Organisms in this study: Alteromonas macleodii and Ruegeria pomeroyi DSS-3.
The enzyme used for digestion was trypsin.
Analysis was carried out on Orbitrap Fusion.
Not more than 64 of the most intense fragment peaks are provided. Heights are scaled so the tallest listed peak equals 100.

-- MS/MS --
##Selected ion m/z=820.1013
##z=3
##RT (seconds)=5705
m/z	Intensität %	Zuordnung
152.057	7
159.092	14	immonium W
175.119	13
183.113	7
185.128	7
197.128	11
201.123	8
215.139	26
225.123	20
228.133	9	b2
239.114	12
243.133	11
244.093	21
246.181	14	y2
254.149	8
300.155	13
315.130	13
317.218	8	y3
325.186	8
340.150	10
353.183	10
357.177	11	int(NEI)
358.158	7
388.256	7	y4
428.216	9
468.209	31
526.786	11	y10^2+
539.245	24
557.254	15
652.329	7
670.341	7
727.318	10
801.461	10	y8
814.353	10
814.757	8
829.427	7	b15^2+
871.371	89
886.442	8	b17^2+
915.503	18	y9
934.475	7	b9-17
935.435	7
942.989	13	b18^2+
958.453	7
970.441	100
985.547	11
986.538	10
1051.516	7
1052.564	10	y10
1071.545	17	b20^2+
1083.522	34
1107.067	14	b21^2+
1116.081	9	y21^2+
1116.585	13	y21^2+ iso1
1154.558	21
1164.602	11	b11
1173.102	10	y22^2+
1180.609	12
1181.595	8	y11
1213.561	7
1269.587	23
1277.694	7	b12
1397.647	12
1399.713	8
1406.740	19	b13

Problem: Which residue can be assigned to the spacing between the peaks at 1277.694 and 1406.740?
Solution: For a gap of 129.046, the match is glutamate (E), with residue mass 129.043.

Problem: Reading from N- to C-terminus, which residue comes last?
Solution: Lysine [K].

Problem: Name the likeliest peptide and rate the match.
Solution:
- INGNEIRPGNVLEHNGGLWAAVK 99%
Probably mixed in: ELGADAIVGSFC(cam)GTSR, 2+, precursor 820.39. Ions: y1 175.119, b2 243.133, b3 300.155, b6 557.254, b7 670.341, y6 727.318, y7 814.353, y8 871.371, y9 970.441, y10 1083.522, y11 1154.558, y12 1269.587, y14 1397.647